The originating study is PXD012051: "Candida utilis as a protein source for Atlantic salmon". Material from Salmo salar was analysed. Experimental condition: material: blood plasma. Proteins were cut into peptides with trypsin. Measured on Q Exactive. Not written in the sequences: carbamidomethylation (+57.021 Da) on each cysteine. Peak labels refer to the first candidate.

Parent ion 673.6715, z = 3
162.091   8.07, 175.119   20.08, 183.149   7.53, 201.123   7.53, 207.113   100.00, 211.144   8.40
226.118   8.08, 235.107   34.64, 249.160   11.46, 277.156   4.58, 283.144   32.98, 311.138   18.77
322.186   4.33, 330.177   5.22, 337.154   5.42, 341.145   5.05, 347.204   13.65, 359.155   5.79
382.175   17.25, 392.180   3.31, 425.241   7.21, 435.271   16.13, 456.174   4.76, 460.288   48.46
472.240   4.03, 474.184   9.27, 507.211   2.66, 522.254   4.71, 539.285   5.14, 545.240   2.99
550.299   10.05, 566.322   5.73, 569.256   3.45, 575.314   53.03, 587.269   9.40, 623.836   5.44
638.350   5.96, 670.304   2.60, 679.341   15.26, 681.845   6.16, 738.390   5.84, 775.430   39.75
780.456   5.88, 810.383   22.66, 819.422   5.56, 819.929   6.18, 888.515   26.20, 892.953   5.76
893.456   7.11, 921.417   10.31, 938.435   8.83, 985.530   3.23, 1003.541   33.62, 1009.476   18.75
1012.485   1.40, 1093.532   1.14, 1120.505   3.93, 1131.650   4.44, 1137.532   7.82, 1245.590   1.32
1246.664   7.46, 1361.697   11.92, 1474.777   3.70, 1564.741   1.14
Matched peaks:
- y1, 175.12
- internal-TV, 201.12
- a2, 207.11
- b2, 235.11
- internal-YI-CO, 249.16
- internal-YI, 277.16
- internal-FY-CO, 283.14
- internal-FY, 311.14
- y3-NH3, 330.18
- y3, 347.20
- internal-DDK, 359.16
- b3, 382.18
- internal-YID, 392.18
- y4, 460.29
- internal-IDDK, 472.24
- internal-DDKD, 474.18
- internal-YIDD, 507.21
- b4, 545.24
- y10++, 566.32
- y5, 575.31
- y11++, 623.84
- y7, 775.43
- y14++, 819.42
- y14++ 13C, 819.93
- y8, 888.52
- y15++, 892.95
- y15++ 13C, 893.46
- y9-H2O, 985.53
- y9, 1003.54
- y11, 1246.66
- y12, 1361.70
- y13, 1474.78
Assignment: SFFYIDDKDLTVDITAR, 99%
Modified residues: none; Formula: C92H139N21O30; Explained intensity: 71%; From protein: Complement C3 (LOC106605128, A0ABM3ETF7); Protein positions: 256-272; Order taken from the database: S1-F2, T11-V12, T15-A16